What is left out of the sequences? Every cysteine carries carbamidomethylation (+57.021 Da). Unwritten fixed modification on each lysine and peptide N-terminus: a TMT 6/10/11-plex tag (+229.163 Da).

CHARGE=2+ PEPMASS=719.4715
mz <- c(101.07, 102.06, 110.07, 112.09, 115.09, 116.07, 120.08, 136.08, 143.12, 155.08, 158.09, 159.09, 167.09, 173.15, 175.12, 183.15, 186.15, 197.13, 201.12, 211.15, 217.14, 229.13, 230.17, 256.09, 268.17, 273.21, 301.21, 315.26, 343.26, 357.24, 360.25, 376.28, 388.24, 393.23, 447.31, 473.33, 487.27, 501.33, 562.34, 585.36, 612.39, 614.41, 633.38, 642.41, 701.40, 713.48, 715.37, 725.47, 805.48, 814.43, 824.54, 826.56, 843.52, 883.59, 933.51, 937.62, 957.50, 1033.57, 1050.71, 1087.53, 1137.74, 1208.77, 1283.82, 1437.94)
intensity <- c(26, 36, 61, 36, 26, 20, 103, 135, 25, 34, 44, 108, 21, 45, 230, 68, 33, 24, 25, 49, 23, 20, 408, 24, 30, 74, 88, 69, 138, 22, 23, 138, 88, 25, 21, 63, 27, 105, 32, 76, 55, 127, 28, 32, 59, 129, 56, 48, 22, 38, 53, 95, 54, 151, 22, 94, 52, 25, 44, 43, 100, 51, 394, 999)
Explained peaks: 1437.94 -> p, 230.17 -> cleaved tag, 175.12 -> y1, 883.59 -> b7, 713.48 -> b5, 614.41 -> b4, 501.33 -> b3, 1137.74 -> y11, 826.56 -> b6, 937.62 -> y9, 301.21 -> b1, 388.24 -> b2, 273.21 -> a1, 473.33 -> a3, 612.39 -> y6, 824.54 -> y8, 725.47 -> y7, 158.09 -> y1-NH3, 1050.71 -> y10, 112.09 -> Imm-R-NH3, 268.17 -> internal-LGP, 360.25 -> a2, 229.13 -> y2-NH3
Likeliest peptide: ASILVLGPLVAR (confident)
Precursor error: +0.2 ppm | Explained intensity: 57% | Bonds covered: 8 of 11 | Protein match: UDP-N-acetylglucosamine 1-carboxyvinyltransferase (murA, Q0K685) | Organism: Cupriavidus necator | Precursor neutral mass: 1436.928 Da

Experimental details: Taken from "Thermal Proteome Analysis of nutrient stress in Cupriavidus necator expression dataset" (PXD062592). Taxon: Cupriavidus necator H16. Conditions of this sample: strain: H16; material: cells. Protein cleavage by trypsin. Recorded on Q Exactive. The software merged each recognised isotope cluster into one peak at charge 1.